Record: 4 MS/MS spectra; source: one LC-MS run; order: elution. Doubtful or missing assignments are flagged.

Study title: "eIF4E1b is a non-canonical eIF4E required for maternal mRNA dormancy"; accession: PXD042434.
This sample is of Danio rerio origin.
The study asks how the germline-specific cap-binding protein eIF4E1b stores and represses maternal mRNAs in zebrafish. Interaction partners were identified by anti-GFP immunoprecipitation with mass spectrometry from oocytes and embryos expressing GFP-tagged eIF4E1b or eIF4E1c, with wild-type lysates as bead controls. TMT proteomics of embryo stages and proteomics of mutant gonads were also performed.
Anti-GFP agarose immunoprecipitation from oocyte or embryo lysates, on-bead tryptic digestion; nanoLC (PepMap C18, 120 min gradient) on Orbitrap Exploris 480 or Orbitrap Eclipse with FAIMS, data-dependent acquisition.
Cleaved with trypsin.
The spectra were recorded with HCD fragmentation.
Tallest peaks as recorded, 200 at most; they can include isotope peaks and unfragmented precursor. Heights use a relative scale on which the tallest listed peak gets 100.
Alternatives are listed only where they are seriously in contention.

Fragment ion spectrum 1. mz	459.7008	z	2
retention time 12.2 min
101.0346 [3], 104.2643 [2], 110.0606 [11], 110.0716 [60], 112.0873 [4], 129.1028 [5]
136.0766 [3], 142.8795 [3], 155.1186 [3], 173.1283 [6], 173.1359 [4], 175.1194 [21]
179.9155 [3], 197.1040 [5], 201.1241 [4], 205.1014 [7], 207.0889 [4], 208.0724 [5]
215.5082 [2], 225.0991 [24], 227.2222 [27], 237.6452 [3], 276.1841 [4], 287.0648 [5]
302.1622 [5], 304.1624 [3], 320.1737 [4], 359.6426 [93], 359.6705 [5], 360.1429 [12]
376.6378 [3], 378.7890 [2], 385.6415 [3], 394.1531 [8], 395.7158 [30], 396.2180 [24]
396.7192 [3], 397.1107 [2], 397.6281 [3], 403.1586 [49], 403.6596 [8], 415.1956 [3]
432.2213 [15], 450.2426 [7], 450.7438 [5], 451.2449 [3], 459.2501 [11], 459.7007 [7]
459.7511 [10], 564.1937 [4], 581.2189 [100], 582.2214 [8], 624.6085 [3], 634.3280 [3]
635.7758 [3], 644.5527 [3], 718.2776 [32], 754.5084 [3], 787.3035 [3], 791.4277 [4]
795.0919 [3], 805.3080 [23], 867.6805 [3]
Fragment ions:
175.12 → y1 +R
304.16 → y2 +E
432.22 → y3 +Q
581.22 → y4 +C[+45.9877]
718.28 → y5 +H
359.64 → y5++
805.31 → y6 +S
403.16 → y6++
201.12 → b2 +LS
415.20 → y3-NH3
564.19 → y4-NH3
787.30 → y6-H2O
394.15 → y6-H2O++
320.17 → b3-H2O
173.13 → a2
459.70 → parent++
197.10 → int SH-CO
207.09 → int SH-H2O
225.10 → int SH
287.06 → int HC[+45.9877]
110.07 → H immonium
112.09 → R-NH3 immonium
360.14 → y5++ isotope
403.66 → y6++ isotope
582.22 → y4 isotope
Top candidate: LSHC[+45.9877]QER (90%)

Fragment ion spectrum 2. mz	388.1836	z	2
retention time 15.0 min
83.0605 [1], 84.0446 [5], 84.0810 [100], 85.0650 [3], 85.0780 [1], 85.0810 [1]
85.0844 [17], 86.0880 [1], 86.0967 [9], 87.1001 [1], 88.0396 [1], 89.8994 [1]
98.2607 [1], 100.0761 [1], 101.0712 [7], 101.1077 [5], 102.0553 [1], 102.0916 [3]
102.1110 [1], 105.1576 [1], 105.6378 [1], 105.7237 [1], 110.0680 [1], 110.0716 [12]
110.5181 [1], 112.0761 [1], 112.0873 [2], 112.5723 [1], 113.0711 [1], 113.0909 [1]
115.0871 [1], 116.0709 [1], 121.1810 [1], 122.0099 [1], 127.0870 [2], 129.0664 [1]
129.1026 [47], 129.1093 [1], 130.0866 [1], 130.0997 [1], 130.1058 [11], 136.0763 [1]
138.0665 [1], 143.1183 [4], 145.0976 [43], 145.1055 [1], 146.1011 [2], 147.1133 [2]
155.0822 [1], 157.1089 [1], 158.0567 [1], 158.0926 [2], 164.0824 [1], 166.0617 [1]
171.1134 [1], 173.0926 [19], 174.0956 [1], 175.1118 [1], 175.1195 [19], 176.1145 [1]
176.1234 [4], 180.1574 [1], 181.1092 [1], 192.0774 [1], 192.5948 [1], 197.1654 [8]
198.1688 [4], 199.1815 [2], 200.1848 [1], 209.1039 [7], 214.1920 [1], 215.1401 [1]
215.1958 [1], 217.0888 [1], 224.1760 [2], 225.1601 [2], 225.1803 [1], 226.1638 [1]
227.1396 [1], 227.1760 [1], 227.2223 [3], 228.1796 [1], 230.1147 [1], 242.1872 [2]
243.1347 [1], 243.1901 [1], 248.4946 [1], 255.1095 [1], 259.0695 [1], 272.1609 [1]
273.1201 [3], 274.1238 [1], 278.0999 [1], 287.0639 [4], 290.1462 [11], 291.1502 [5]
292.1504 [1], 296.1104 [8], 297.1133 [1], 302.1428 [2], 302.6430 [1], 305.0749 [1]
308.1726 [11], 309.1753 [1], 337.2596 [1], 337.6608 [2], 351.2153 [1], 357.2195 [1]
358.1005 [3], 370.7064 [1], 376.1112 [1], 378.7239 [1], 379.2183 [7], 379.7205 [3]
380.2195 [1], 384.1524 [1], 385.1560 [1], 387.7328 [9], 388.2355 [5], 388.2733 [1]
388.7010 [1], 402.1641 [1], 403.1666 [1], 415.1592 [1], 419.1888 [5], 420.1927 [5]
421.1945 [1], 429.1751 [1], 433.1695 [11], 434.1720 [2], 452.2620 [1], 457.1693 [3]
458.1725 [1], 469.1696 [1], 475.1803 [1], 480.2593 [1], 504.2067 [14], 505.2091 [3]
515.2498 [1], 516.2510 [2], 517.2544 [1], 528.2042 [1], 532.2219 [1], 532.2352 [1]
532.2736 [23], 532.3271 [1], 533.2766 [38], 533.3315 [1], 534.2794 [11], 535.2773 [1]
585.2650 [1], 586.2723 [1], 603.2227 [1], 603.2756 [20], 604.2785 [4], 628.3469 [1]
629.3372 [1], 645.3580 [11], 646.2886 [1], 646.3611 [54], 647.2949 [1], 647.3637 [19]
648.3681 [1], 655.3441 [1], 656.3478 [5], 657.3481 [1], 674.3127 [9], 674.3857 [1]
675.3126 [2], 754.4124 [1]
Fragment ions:
147.11 → y1 +K
296.11 → y2 +C[+45.9877]
433.17 → y3 +H
504.21 → y4 +A
603.28 → y5 +V
302.14 → y5++
674.31 → y6 +A
337.66 → y6++
173.09 → b2 +TA
272.16 → b3 +V
480.26 → b5 +AH
129.10 → y1-H2O
130.09 → y1-NH3
278.10 → y2-H2O
415.16 → y3-H2O
155.08 → b2-H2O
145.10 → a2
452.26 → a5
308.17 → int VAH
358.10 → int AHC[+45.9877]
457.17 → int VAHC[+45.9877]
84.08 → K-NH3 immonium
101.11 → K immonium
110.07 → H immonium
146.10 → a2 isotope
174.10 → b2 isotope
297.11 → y2 isotope
302.64 → y5++ isotope
309.18 → int VAH isotope
434.17 → y3 isotope
458.17 → int VAHC[+45.9877] isotope
505.21 → y4 isotope
604.28 → y5 isotope
675.31 → y6 isotope
Top candidate: TAVAHC[+45.9877]K (90%)

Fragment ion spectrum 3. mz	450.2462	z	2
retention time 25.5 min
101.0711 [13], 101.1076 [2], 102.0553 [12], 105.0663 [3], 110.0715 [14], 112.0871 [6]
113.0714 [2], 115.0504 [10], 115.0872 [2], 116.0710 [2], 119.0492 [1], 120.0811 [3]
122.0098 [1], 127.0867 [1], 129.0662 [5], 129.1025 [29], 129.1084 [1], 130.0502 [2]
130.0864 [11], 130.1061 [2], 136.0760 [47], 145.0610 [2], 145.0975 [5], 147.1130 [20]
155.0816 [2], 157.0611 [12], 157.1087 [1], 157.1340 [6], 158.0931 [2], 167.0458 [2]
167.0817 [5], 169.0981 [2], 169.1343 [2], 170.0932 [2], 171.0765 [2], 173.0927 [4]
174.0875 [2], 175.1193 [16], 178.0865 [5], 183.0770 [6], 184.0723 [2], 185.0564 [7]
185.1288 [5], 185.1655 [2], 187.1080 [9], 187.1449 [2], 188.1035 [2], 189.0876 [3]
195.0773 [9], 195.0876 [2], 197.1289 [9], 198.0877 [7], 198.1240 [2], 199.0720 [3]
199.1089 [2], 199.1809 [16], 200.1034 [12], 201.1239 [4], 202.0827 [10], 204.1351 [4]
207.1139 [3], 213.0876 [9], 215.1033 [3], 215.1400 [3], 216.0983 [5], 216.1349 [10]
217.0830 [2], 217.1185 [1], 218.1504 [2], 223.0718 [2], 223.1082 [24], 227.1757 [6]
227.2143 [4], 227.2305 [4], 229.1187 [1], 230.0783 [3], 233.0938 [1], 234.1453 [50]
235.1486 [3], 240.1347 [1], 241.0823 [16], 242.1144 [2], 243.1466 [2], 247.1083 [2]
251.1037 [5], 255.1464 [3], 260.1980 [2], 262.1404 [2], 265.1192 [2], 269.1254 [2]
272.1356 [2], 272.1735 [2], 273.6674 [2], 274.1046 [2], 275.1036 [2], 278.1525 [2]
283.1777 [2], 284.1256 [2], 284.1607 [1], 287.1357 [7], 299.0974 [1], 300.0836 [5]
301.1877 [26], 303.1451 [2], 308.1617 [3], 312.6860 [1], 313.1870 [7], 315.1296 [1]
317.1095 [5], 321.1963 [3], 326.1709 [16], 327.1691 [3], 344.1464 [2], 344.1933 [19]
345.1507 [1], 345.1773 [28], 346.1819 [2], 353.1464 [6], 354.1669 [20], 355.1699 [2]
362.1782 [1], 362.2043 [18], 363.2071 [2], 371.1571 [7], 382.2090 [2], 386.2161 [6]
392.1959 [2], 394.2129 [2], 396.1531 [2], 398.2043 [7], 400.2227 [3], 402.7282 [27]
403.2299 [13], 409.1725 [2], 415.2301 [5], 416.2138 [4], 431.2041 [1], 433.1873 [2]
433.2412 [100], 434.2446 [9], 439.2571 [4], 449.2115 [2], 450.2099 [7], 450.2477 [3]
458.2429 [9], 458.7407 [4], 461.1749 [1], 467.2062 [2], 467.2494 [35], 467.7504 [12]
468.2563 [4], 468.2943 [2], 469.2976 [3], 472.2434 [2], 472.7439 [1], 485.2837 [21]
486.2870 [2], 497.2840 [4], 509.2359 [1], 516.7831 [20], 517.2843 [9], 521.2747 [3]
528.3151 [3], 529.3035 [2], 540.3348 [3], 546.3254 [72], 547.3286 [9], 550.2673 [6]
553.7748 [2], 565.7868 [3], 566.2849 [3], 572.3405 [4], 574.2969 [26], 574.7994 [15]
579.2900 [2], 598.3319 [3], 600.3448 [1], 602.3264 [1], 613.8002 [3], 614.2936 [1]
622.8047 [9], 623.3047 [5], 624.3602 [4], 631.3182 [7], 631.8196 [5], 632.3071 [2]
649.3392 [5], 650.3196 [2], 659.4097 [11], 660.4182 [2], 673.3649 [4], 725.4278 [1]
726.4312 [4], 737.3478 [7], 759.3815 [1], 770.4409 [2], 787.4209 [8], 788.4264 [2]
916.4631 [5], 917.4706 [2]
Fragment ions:
147.11 → y1 +K
234.15 → y2 +S
362.20 → y3 +Q
433.24 → y4 +A
546.33 → y5 +L
273.67 → y5++
659.41 → y6 +I
770.44 → y7 +E(-18.01)
241.08 → b2 +EE(-18.01)
354.17 → b3 +I
467.25 → b4 +L
129.10 → y1-H2O
130.09 → y1-NH3
216.13 → y2-H2O
217.12 → y2-NH3
344.19 → y3-H2O
345.18 → y3-NH3
415.23 → y4-H2O
416.21 → y4-NH3
528.32 → y5-H2O
529.30 → y5-NH3
223.07 → b2-H2O
102.06 → a1
213.09 → a2
326.17 → a3
439.26 → a4
450.25 → parent++
157.13 → int LA-CO
185.13 → int LA
188.10 → int QS-CO
198.09 → int QS-H2O
199.18 → int IL-CO
200.10 → int AQ
216.10 → int QS
227.18 → int IL
269.13 → int AQS-H2O
287.14 → int AQS
313.19 → int LAQ
400.22 → int LAQS
101.07 → Q immonium
101.11 → K immonium
235.15 → y2 isotope
346.18 → y3-NH3 isotope
355.17 → b3 isotope
363.21 → y3 isotope
434.24 → y4 isotope
468.26 → b4 isotope
547.33 → y5 isotope
660.42 → y6 isotope
Top candidate: EE(-18.01)ILAQSK (45%) / E(-18.01)EILAQSK (45%)
Localization is not certain.

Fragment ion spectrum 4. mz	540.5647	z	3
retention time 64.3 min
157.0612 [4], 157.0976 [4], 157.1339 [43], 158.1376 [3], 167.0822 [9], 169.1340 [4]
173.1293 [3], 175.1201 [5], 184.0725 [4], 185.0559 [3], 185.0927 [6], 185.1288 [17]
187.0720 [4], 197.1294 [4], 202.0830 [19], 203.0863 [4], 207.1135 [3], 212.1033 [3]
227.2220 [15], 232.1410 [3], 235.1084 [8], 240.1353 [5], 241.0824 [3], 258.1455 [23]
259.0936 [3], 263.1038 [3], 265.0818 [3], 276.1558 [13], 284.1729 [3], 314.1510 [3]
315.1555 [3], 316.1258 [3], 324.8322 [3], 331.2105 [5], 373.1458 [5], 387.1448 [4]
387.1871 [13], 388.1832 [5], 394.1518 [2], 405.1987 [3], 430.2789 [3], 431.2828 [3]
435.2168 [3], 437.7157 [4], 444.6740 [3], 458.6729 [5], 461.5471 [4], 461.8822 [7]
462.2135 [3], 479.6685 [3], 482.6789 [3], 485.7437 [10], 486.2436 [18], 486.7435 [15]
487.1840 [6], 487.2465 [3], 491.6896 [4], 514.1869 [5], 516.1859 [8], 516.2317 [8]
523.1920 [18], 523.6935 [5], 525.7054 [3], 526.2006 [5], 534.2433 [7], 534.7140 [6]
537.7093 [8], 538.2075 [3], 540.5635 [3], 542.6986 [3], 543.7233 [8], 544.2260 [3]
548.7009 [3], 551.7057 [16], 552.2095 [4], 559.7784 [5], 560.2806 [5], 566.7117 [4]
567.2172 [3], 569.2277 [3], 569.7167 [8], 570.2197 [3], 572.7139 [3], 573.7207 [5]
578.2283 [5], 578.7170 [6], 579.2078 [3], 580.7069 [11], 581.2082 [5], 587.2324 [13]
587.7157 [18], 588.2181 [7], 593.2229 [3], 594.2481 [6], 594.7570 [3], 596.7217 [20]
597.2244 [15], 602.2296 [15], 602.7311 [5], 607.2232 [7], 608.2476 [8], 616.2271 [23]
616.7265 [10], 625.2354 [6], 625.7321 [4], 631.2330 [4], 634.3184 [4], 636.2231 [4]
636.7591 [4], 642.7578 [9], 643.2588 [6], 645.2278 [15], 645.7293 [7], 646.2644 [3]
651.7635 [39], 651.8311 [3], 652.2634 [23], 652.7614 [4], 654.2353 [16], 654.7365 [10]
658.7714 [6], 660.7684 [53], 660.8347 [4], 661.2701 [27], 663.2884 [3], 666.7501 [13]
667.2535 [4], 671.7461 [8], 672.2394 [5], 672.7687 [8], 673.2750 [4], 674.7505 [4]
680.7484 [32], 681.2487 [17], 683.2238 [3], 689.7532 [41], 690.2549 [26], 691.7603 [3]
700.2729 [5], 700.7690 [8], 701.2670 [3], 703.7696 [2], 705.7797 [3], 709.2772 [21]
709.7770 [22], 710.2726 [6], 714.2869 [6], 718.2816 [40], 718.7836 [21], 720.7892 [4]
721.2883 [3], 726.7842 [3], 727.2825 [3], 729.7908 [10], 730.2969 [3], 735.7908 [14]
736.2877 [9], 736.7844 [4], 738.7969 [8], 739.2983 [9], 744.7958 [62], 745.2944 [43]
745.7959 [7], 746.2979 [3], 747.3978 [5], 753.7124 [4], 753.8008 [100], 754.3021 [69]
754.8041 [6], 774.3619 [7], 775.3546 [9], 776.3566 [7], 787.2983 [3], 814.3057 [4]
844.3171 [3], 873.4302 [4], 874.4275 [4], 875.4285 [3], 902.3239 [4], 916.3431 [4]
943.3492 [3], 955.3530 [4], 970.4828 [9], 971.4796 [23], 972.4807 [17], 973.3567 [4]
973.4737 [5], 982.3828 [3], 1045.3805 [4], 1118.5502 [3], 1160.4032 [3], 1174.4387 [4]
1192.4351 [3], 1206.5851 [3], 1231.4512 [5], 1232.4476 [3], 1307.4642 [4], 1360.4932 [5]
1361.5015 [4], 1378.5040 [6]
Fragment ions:
276.16 → y2 +EK
405.20 → y3 +E
534.24 → y4 +E
543.72 → y9++
587.23 → y10++ +S
660.77 → y11++ +F
718.28 → y12++ +D
753.80 → y13++ +A
185.13 → b2 +LA
258.15 → y2-H2O
387.19 → y3-H2O
516.23 → y4-H2O
683.22 → y5-H2O
491.69 → y8-NH3++
534.71 → y9-H2O++
578.23 → y10-H2O++
578.72 → y10-NH3++
651.76 → y11-H2O++
709.28 → y12-H2O++
744.80 → y13-H2O++
157.13 → a2
540.56 → parent+++
184.07 → int SN-H2O
187.07 → int AD
202.08 → int SN
207.11 → int FS-CO
235.11 → int FS
241.08 → int EE-H2O
259.09 → int EE
263.10 → int DF
158.14 → a2 isotope
203.09 → int SN isotope
544.23 → y9++ isotope
652.26 → y11-H2O++ isotope
652.76 → y11-H2O++ 2nd isotope
661.27 → y11++ isotope
709.78 → y12-H2O++ isotope
710.27 → y12-H2O++ 2nd isotope
718.78 → y12++ isotope
745.29 → y13-H2O++ isotope
745.80 → y13-H2O++ 2nd isotope
746.30 → y13-H2O++ 3rd isotope
754.30 → y13++ isotope
754.80 → y13++ 2nd isotope
Top candidate: LADFSSNLAEEEEK plus a calcium ion in place of two protons (+37.947 Da), site not determined (45%) / IADFSSNLAEEEEK with a calcium ion in place of two protons (+37.947 Da) (unlocalised) (45%)
The sequence fits with Ile and with Leu.